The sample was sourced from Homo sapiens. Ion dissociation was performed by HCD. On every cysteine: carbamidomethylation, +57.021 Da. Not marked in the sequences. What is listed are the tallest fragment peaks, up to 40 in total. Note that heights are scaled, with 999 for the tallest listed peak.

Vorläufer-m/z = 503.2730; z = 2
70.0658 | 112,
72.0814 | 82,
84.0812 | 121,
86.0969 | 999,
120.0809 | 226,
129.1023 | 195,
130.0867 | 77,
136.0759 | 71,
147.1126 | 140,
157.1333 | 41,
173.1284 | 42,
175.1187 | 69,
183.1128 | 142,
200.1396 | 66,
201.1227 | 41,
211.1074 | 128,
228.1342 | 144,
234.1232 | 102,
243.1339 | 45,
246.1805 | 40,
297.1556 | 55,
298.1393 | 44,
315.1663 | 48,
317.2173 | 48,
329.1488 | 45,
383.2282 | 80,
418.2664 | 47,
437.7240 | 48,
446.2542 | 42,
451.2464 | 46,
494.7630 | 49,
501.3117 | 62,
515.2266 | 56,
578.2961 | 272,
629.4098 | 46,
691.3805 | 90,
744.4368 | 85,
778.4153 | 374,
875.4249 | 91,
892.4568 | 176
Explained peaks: 147.1126 [y1], 246.1805 [y2], 317.2173 [y3], 418.2664 [y4], 578.2961 [y5], 691.3805 [y6], 778.4153 [y7], 892.4568 [y8], 228.1342 [b2], 315.1663 [b3], 129.1023 [y1-H2O], 130.0867 [y1-NH3], 201.1227 [y4-NH3²⁺], 875.4249 [y8-NH3], 437.7240 [y8-H2O²⁺], 211.1074 [b2-NH3], 297.1556 [b3-H2O], 298.1393 [b3-NH3], 200.1396 [a2], 494.7630 [parent-NH3²⁺], 72.0814 [immonium V], 84.0812 [immonium K-NH3], 86.0969 [immonium L/I]
Top hit: LNSLCTAVK, probability 0.99
Elemental formula: C42H76N12O14S
Theoretical neutral mass: 1004.5325 Da
Mass error: -1.0 ppm
Intensity explained: 72%
Measured neutral mass: 1004.531 Da
Stretches of unproven order: none